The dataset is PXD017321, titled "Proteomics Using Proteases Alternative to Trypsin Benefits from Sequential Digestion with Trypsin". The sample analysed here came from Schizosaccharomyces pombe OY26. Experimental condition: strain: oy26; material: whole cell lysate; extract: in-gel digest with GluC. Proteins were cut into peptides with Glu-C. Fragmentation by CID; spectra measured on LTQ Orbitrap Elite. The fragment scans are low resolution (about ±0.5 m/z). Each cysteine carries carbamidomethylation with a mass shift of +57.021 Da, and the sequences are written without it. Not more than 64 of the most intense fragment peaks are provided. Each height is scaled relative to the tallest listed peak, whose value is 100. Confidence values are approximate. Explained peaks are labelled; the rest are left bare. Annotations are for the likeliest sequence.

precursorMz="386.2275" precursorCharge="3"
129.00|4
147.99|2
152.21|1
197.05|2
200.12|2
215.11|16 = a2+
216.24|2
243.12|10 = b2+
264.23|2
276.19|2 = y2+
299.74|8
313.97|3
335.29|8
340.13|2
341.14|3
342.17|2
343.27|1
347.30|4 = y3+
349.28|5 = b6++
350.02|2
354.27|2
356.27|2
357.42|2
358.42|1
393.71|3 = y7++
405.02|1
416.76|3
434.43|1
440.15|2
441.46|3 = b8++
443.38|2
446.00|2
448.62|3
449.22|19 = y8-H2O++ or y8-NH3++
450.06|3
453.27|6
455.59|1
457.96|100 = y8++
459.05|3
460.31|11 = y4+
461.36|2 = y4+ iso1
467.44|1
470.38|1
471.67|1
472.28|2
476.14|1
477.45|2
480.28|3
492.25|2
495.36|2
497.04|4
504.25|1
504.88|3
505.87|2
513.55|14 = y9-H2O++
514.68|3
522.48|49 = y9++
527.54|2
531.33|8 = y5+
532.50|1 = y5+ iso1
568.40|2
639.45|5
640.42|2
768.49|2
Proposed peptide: LEQRVALAKE (prob. 99%)
Modifications: none
Bond coverage: 7 of 9
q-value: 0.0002
From protein: ATP synthase subunit 4, mitochondrial (atp4, O94373)
Protein positions: 176-185
Neutral mass: 1155.661 Da